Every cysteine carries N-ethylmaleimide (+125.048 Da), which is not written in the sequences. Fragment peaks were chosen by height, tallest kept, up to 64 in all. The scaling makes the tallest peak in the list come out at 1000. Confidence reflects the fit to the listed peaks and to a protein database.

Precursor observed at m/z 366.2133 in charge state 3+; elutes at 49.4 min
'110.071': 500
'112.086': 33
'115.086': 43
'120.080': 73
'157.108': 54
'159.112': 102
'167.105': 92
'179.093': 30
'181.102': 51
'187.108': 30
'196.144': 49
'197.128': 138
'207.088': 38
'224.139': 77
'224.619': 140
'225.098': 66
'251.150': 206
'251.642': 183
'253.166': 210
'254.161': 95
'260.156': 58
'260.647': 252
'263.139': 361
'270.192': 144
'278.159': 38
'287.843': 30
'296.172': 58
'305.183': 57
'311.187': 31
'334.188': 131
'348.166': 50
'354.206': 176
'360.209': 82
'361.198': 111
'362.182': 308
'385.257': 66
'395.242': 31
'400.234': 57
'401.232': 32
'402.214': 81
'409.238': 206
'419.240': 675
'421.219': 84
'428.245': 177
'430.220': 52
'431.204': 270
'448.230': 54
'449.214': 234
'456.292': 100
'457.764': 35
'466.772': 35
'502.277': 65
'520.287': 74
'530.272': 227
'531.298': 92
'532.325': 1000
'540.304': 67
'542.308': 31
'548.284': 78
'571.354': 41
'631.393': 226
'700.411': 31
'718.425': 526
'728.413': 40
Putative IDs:
* QLHSVLRPF, probability 99%
Mods: none
Theoretical neutral mass: 1095.6189 Da
Bonds covered: 6 of 8
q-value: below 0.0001
Observed mass: 1095.618 Da
Order not shown by the fragments: Q1-L2, P8-F9
Labelled peaks: 110.071: imm(H) | 112.086: imm(R-NH3) | 120.080: imm(F) | 159.112: SV-CO internal | 181.102: b3-H2O++ | 187.108: SV internal | 207.088: HS-H2O internal | 224.139: b2-H2O | 224.619: b4-H2O++ | 225.098: HS internal | 251.150: LH internal | 254.161: RP internal | 263.139: y2 | 270.192: LR internal | 360.209: precursor-H2O+++ | 361.198: b3-H2O | 362.182: b3-NH3 | 401.232: y3-H2O | 402.214: y3-NH3 | 409.238: b7-NH3++ | 419.240: y3 | 428.245: y7++ | 448.230: b4-H2O | 449.214: b4-NH3 | 456.292: SVLR internal | 457.764: b8-NH3++ | 532.325: y4 | 548.284: b5-NH3 | 631.393: y5 | 700.411: y6-H2O | 718.425: y6

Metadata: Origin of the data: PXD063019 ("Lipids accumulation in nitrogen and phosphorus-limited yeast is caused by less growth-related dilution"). The study's record names Yarrowia lipolytica and Rhodotorula toruloides. Sample details: strain: IFO0880; material: cells; method: label-free data-dependent acquisition, Orbitrap Fusion Lumos. Digest: trypsin. Acquired with HCD fragmentation.